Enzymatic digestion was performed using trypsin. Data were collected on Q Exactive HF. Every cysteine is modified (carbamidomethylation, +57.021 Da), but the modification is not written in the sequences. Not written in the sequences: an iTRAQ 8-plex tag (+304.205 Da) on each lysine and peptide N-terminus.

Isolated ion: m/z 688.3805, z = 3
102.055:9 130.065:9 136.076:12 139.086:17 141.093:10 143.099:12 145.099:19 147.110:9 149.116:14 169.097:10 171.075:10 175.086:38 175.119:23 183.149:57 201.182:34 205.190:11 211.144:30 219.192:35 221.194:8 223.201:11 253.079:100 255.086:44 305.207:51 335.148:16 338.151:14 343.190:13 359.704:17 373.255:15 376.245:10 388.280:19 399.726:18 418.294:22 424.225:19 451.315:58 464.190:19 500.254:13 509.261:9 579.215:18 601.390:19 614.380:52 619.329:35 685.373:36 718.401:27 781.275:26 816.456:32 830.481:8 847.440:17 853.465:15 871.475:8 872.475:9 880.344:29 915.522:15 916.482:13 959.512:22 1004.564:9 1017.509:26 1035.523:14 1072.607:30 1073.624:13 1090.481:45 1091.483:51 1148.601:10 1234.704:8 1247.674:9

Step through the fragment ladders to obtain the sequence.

Precursor at m/z 688.3805 and 3+, hence neutral mass 2062.120 Da.

Here is the y series, read from the C-terminus and starting from water plus a proton (19.018):
y1 451.315: +432.297 = K(+304.21)
y2 614.380: +163.065 = Y
y 816.456: +202.076 = a gap consistent with A + M, or D + S, or T + T
y 915.522: +99.066 = V
Going from the last y ion to the whole peptide (MH+): 1147.60 = an unassigned stretch

b series from the N-terminal end, starting value H+ (1.007):
b1 376.245: +375.238 = A with the terminal +304.21
b3 619.329: +243.084 = a gap consistent with D + Q, or E + N, or G + W
b4 718.401: +99.072 = V
b5 847.440: +129.039 = E
b7 1035.523: +188.083 = a gap consistent with S + T
b8 1148.601: +113.078 = L/I
b9 1247.674: +99.073 = V
Step from the final b ion to the whole peptide (MH+ - H2O): 797.44 = an unassigned stretch

These steps get as far as A<gap 243.084>VE<gap 188.083>LV<gap 202.076>YK, leaving the gaps open. Any L could be I.

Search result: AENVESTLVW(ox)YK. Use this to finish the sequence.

243.084 = EN (calculated 243.086)
188.083 = ST (calculated 188.080)
202.076 = W(ox) (calculated 202.074)
The whole peptide comes to 2062.120 Da, against 2062.120 measured.

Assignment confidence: good
Peaks accounted for:
451.315	y1
614.380	y2
619.329	b3
816.456	y3
718.401	b4
1017.509	b7-H2O
847.440	b5
915.522	y4
1035.523	b7
136.076	imm. Y
376.245	b1
1148.601	b8
102.055	imm. E
1247.674	b9